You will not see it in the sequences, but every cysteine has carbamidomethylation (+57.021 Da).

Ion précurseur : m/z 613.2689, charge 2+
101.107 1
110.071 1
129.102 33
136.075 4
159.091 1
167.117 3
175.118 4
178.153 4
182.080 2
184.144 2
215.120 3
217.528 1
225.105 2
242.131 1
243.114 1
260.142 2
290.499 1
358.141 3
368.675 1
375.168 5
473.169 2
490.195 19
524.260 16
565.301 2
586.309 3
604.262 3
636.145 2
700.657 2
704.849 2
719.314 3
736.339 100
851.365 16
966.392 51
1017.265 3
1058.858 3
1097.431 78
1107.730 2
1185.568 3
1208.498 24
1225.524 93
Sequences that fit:
1) KMDDPDYWR - 0.99
Molecular formula: C54H76N14O17S
Calculated mass: 1224.5234 Da
Intensity explained: 81%
Bond coverage: 6 of 8
From protein: Ribosome biogenesis protein BOP1 (BOP1, Q14137)
Position in protein: 175-183
Neutral mass: 1224.523 Da
Stretches of unproven order: P5-D6, Y7-W8
Matched peaks: {"y1 +R": 175.118, "y3 +YW": 524.260, "y5 +PD": 736.339, "y5²⁺": 368.675, "y6 +D": 851.365, "y7 +D": 966.392, "y8 +M": 1097.431, "b2 +KM": 260.142, "b3 +D": 375.168, "b4 +D": 490.195, "y5-NH3": 719.314, "b2-H2O": 242.131, "b2-NH3": 243.114, "b3-NH3": 358.141, "b4-NH3": 473.169, "a1": 101.107, "p-H2O²⁺": 604.262, "p": 1225.524, "Imm-Y": 136.075, "Imm-W": 159.091}

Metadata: Recorded for this sample: organism: Homo sapiens infected with Mycobacterium bovis BCG; strain: THP-1; material: macrophage-like cells (PMA-differentiated); treatment: infection with BCG-GFP; extract: HLA class I-bound peptides (W6/32 immunoprecipitation); fraction: pooled odd HPLC fractions. The analysis was done without digesting the sample with a protease. Recorded on Orbitrap Fusion Lumos.